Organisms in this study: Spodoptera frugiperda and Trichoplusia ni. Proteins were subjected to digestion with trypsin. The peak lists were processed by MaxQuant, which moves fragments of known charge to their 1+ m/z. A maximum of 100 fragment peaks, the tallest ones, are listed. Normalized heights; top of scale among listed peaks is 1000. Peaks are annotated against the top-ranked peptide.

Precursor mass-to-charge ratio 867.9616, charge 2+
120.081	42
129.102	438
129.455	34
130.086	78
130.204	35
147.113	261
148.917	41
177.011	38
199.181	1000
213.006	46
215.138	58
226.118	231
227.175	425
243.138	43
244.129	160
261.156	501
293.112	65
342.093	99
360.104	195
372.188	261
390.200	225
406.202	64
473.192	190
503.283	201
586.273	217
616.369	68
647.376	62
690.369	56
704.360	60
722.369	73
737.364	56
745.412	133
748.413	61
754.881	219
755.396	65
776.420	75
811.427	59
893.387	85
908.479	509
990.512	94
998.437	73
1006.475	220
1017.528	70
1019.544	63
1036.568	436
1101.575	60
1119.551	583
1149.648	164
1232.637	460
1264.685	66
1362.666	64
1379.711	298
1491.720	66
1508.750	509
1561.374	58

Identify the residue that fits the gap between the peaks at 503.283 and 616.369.
Subtraction gives 113.086, which matches the residue mass of leucine or isoleucine (L/I) (113.084).

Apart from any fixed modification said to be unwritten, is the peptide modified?
Yes, namely deamidation on N4.

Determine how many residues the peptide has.
14 residues long.

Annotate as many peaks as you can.
147.113 y1; 261.156 y2; 390.200 y3; 503.283 y4; 616.369 y5; 745.412 y6; 908.479 y7; 1036.568 y8; 1149.648 y9; 1264.685 y10; 1379.711 y11; 690.369 y11^2; 1508.750 y12; 754.881 y12^2; 811.427 y13^2; 227.175 b2; 586.273 b5; 990.512 b8; 1119.551 b9; 1232.637 b10; 129.102 y1-H2O; 130.086 y1-NH3; 244.129 y2-NH3; 372.188 y3-H2O; 1019.544 y8-NH3; 1362.666 y11-NH3; 1491.720 y12-NH3; 199.181 a2; 293.112 int(YE); 342.093 int(EN(deam)D-H2O); 360.104 int(EN(deam)D); 473.192 int(IEN(deam)D)

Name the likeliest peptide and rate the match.
LIEN(deam)DLKYEIIENK
Match confidence: 0.98
Close rivals: nothing close